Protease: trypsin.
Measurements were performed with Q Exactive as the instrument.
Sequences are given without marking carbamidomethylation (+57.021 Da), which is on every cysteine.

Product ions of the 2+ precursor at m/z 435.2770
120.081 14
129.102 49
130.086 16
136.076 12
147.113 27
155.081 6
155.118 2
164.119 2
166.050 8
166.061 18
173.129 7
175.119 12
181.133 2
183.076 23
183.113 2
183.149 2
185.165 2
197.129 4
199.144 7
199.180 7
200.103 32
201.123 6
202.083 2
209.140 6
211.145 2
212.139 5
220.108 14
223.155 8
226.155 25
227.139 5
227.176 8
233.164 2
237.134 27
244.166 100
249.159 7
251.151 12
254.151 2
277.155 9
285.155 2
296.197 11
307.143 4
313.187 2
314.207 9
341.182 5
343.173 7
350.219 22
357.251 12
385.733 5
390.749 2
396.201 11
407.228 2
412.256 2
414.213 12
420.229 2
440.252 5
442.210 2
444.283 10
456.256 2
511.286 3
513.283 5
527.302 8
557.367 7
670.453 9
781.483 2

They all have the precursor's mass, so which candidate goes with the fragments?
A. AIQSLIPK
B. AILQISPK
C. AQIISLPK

C: AQIISLPK. Matched ions (b and y): 5 for A, 3 for B and 8 for C.

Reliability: firm, 99%
Peaks accounted for:
129.10,y1-H2O
130.09,y1-NH3
147.11,y1
183.08,b2-NH3
200.10,b2
226.16,y2-H2O
227.14,y2-NH3
244.17,y2
296.20,internal IIS-H2O
313.19,b3
314.21,internal IIS
357.25,y3
390.75,y7-H2O²⁺
444.28,y4
557.37,y5
670.45,y6
781.48,y7-NH3